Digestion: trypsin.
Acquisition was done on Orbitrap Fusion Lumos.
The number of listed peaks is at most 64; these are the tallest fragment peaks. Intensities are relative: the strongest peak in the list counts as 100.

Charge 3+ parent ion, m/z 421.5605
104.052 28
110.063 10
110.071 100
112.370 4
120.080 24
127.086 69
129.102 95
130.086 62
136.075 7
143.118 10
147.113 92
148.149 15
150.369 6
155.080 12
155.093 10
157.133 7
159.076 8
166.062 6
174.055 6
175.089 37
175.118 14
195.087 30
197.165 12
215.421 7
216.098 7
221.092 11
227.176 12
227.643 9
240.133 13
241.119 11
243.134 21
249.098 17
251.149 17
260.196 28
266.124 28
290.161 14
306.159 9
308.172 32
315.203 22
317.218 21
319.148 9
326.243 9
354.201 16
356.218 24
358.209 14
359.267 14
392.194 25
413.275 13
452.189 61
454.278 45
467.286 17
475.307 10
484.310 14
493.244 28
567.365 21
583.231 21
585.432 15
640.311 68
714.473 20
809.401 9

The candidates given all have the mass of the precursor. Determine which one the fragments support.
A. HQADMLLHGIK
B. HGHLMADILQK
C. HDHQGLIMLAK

The answer is HQADMLLHGIK, option A. Matching b and y ions: 10 for A, 2 for B and 1 for C.

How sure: secure
Matched peaks: H immonium at 110.071 | y1-H2O at 129.102 | y1 at 147.113 | y1-NH3 at 130.086 | b4 at 452.189 | y4 at 454.278 | LHG internal at 308.172 | HG internal at 195.087 | y2 at 260.196 | b9-H2O^2+ at 493.244 | b2 at 266.124 | M immonium at 104.052 | y3 at 317.218 | y5 at 567.365 | b5 at 583.231 | LH internal at 251.149 | b2-NH3 at 249.098 | LL internal at 227.176 | b3-H2O at 319.148 | y4^2+ at 227.643 | b7 at 809.401